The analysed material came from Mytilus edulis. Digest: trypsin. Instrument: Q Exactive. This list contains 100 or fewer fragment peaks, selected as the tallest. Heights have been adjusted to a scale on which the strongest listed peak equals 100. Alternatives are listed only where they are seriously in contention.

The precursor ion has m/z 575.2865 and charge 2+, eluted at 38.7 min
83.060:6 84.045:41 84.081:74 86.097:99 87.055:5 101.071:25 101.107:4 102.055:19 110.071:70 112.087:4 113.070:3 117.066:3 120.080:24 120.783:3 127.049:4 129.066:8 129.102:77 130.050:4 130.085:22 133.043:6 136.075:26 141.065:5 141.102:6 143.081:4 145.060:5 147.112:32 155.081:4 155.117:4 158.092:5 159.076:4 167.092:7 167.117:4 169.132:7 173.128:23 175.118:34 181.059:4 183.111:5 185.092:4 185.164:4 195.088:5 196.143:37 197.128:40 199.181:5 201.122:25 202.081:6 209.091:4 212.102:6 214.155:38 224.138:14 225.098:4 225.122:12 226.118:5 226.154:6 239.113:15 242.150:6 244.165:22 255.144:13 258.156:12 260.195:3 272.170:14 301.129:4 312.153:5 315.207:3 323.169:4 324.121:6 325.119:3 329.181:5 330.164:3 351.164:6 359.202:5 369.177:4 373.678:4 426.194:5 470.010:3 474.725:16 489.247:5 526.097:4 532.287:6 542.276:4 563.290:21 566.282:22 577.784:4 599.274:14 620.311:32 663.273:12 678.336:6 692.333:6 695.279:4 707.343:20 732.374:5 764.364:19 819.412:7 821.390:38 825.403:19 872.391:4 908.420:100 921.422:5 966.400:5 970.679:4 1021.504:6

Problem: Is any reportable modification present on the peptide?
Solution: None to report.

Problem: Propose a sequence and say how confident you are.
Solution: QLSGGSGGFSPR - confident, 99%

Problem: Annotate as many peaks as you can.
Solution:
84.045  immonium Q-NH3
86.097  immonium L/I
101.071  a1
112.087  immonium R-NH3
117.066  internal SG-CO
120.080  immonium F
127.049  internal SG-H2O
145.060  internal SG
158.092  y1-NH3
173.128  internal LS-CO
175.118  y1
183.111  internal LS-H2O
185.092  internal SP
201.122  internal LS
202.081  internal SGG
214.155  a2
224.138  b2-H2O
225.122  b2-NH3
242.150  b2
255.144  y2-NH3
272.170  y2
312.153  b3-NH3
329.181  b3
359.202  y3
369.177  b4-NH3
373.678  y8-H2O^2
426.194  b5-NH3
489.247  y4-NH3
563.290  y5
566.282  precursor-H2O^2
620.311  y6
707.343  y7
764.364  y8
821.390  y9
908.420  y10
1021.504  y11

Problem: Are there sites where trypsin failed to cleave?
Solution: No, none.

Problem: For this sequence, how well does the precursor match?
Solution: The theoretical value, m/z 575.2860, yields a relative error of +0.9 ppm.